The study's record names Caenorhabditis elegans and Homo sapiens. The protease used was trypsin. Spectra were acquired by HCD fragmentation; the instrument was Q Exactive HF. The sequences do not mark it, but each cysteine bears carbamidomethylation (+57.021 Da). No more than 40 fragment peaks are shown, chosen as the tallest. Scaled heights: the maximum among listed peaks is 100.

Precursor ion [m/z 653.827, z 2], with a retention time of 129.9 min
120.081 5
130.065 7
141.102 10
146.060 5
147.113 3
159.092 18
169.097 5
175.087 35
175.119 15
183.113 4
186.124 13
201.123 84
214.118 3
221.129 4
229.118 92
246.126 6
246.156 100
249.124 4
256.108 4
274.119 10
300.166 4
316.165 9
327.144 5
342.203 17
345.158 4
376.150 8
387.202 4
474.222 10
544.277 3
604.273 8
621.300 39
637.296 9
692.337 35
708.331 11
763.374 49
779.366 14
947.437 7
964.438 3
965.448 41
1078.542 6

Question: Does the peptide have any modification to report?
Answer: Yes, oxidation on W4.

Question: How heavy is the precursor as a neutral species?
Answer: Taking the proton mass 1.00728 off the m/z and then multiplying by 2 gives 1305.639 Da.

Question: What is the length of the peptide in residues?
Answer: A total of 11 residues.

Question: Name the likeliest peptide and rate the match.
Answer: DLLW(+15.99)AAPYDAR (confidence 0.90)

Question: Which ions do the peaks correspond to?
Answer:
175.119,y(1)
246.156,y(2)
621.300,y(5)
692.337,y(6)
763.374,y(7)
965.448,y(8)
229.118,b(2)
342.203,b(3)
544.277,b(4)
604.273,y(5)-NH3
947.437,y(8)-H2O
474.222,y(8)-H2O^2+
201.123,a(2)
141.102,int. AP-CO
169.097,int. AP
274.119,int. W(+15.99)A
316.165,int. LW(+15.99)
345.158,int. W(+15.99)AA
376.150,int. PYD
387.202,int. LW(+15.99)A
159.092,immonium W

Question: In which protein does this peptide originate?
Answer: Cytochrome oxidase c subunit VIb (cox-6b, Q9BL34, Caenorhabditis elegans), residues 46 to 56.

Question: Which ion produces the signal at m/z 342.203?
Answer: The ion b(3) accounts for m/z 342.203: the first 3 residues (DLL), charge 1+.

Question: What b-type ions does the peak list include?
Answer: b2, b3 and b4.

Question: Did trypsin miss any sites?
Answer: Missed cleavages: none.